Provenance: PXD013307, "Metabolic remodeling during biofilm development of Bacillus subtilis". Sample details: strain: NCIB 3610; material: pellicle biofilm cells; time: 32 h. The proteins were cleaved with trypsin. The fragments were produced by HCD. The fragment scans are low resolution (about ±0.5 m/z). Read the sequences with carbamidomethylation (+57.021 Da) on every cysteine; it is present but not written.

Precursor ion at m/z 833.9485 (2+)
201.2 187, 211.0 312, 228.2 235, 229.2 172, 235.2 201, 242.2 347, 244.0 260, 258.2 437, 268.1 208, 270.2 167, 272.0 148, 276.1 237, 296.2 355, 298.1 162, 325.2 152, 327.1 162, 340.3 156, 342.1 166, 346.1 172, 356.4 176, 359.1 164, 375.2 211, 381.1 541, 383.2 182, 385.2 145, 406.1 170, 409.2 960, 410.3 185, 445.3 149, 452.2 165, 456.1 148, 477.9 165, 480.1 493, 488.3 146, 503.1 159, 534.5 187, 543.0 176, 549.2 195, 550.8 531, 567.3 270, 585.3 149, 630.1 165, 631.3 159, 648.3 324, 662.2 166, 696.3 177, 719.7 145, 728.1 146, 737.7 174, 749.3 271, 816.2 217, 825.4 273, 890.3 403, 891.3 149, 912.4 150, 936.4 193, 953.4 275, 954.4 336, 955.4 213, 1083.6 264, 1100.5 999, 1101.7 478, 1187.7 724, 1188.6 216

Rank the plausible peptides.
- [Gln->pyro-Glu]-QALLASPINQCLVEK | 99%

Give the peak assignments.
y2 = 276.1 | y3 = 375.2 | y4 = 488.3 | y5 = 648.3 | y7 = 890.3 | y9 = 1100.5 | y9^2 = 550.8 | y10 = 1187.7 | b3 = 296.2 | b4 = 409.2 | b5 = 480.1 | b6 = 567.3 | y9-17 = 1083.6 | b6-18 = 549.2 | a3 = 268.1 | a4 = 381.1 | a5 = 452.2 | b4+i = 410.3 | y7+i = 891.3 | y10+i = 1188.6